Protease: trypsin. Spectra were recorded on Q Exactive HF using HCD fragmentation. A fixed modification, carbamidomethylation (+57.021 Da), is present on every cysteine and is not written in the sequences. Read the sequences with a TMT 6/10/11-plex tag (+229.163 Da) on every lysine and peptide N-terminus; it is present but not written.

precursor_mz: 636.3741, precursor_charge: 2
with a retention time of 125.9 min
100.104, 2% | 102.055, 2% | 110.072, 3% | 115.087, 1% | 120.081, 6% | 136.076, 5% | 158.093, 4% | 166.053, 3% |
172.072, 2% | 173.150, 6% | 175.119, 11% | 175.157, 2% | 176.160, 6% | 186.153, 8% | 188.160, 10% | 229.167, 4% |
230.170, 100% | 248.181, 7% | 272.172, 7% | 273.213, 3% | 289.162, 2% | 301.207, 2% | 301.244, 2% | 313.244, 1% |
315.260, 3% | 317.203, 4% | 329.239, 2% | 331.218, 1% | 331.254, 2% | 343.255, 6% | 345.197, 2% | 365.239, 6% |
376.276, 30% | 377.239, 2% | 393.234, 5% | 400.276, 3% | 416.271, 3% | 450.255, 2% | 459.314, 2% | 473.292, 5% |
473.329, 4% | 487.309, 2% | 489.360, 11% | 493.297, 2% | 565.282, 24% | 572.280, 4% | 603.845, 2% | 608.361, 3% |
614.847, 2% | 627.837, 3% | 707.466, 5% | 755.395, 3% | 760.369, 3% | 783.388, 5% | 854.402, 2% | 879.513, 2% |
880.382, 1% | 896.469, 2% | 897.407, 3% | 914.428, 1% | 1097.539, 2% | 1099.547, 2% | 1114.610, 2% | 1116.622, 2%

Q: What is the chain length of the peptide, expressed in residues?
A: A total of 7 residues.

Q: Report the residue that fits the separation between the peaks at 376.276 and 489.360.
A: That is a gap of 113.084, so it matches leucine or isoleucine (L/I) (residue mass 113.084).

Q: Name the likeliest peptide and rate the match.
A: YGDAFLK [good]

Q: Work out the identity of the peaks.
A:
120.081 → imm. F
136.076 → imm. Y
230.170 → whole tag
365.239 → a(1)
376.276 → y(1)
393.234 → b(1)
450.255 → b(2)
489.360 → y(2)
565.282 → b(3)
707.466 → y(4)
755.395 → a(5)
783.388 → b(5)
879.513 → y(6)
896.469 → b(6)

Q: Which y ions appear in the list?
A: y1, y2, y4 and y6.

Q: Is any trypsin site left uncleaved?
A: Missed cleavages: none.

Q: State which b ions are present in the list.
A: b1, b2, b3, b5 and b6.

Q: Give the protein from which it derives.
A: dihydrolipoyllysine-residue succinyltransferase (EHUX00137_LOCUS44717, A0A6S9THC2), residues 74 to 80; it is shared, with other genes numbering 1.